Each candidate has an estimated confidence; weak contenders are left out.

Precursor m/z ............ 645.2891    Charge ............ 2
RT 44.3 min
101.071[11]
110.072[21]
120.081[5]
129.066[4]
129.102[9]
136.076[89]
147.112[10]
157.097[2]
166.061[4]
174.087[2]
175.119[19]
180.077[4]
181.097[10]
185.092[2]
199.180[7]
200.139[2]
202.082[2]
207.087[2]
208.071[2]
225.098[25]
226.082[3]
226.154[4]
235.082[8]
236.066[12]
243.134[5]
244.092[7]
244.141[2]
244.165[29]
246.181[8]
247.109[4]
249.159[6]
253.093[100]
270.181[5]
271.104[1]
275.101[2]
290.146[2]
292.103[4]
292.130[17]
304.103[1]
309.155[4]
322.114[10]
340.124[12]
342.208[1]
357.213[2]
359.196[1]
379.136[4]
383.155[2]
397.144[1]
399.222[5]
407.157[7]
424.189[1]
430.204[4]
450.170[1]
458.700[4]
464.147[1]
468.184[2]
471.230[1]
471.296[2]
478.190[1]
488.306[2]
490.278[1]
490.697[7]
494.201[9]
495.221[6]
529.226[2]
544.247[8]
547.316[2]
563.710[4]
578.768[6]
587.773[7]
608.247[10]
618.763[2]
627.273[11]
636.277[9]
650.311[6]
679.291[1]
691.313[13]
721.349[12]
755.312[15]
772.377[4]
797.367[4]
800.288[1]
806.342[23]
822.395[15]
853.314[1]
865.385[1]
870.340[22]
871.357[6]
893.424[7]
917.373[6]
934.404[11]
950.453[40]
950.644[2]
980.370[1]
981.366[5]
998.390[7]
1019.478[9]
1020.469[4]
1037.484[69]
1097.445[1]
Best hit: DHSGATAC[Carbamidomethyl]MLAR
Probability correct: 99%
Molecular formula: C50H84N18O18S2
Calculated mass: 1288.5652 Da
Backbone bonds with an ion: 9 of 11
Protein match: Ankyrin repeat and SAM domain-containing protein 3 (Anks3, Q9CZK6)
Species: Mus musculus
Order taken from the database: M9-A11
Fragment annotation:
m/z 175.119: y1
m/z 490.278: y4
m/z 650.311: y5
m/z 721.349: y6
m/z 822.395: y7
m/z 893.424: y8
m/z 950.453: y9
m/z 1037.484: y10
m/z 587.773: y11++
m/z 253.093: b2
m/z 340.124: b3
m/z 397.144: b4
m/z 468.184: b5
m/z 800.288: b8
m/z 342.208: y3-NH3
m/z 1019.478: y10-H2O
m/z 1020.469: y10-NH3
m/z 578.768: y11-H2O++
m/z 235.082: b2-H2O
m/z 322.114: b3-H2O
m/z 379.136: b4-H2O
m/z 450.170: b5-H2O
m/z 1097.445: b11-H2O
m/z 225.098: a2
m/z 636.277: precursor-H2O++
m/z 110.072: Imm-H
Likely co-fragmented peptide: GAYQDFNGM[Oxidation]DR/2 at m/z 645.26, with b2 129.066, y2 290.146, b3 292.130, y4 494.201, y5 608.247, y6 755.312, y7 870.340

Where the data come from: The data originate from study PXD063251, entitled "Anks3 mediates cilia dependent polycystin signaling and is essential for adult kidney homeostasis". The sample under study is from Mus musculus. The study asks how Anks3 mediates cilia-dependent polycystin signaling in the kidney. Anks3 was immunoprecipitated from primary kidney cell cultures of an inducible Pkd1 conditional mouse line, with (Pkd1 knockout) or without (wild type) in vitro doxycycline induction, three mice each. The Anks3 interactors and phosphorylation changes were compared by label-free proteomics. Sample conditions: strain: Pkd1 flox/flox; Pax8rtTA; TetOCre; material: primary kidney cell culture; extract: anti-Anks3 immunoprecipitate, 75 kDa gel band. enzyme=trypsin. The peptides were measured on Q Exactive Plus.